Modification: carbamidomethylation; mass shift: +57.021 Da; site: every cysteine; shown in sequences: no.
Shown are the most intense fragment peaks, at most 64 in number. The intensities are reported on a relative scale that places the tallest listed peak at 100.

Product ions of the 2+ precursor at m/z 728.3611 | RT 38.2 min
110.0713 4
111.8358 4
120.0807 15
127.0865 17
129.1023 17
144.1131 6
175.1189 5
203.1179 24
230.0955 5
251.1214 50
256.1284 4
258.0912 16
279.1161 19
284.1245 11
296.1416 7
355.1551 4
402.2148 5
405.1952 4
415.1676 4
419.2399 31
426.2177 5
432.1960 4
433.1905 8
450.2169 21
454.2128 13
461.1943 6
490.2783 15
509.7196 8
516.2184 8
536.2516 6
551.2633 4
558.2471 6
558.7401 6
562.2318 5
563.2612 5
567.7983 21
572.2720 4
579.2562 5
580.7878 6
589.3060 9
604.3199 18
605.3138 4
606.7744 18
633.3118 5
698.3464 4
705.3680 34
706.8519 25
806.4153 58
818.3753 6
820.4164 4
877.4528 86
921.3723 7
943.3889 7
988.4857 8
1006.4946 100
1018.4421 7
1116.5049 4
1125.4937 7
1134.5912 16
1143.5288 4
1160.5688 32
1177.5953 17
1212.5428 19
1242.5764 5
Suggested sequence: FMK[Carbamyl]EATTNAPFR
Confidence: fairly high
PTMs: carbamylation on K3
Formula: C64H98N18O19S
Monoisotopic mass: 1454.6976 Da
Mass error: +6.9 ppm
Matched intensity: 61%
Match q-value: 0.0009
Precursor neutral mass: 1454.708 Da
Residues whose order the peaks leave open: F1-M2, P10-F11
Assignments:
- 175.12: y1
- 419.24: y3
- 490.28: y4
- 604.32: y5
- 705.37: y6
- 806.42: y7
- 877.45: y8
- 1006.49: y9
- 1177.60: y10
- 589.31: y10^2
- 279.12: b2
- 450.22: b3
- 579.26: b4
- 402.21: y3-17
- 988.49: y9-18
- 1160.57: y10-17
- 580.79: y10-17^2
- 433.19: b3-17
- 562.23: b4-17
- 1116.50: b10-18
- 251.12: a2
- 551.26: a4
- 120.08: Imm-F

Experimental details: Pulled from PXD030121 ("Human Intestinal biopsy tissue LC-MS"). organism=Homo sapiens. Sample conditions: material: colon biopsy tissue; clinical group: severe ulcerative colitis; treatment: none (no infliximab history). The digesting enzyme was trypsin. Acquisition details: instrument Orbitrap Exploris 480, fragmentation HCD.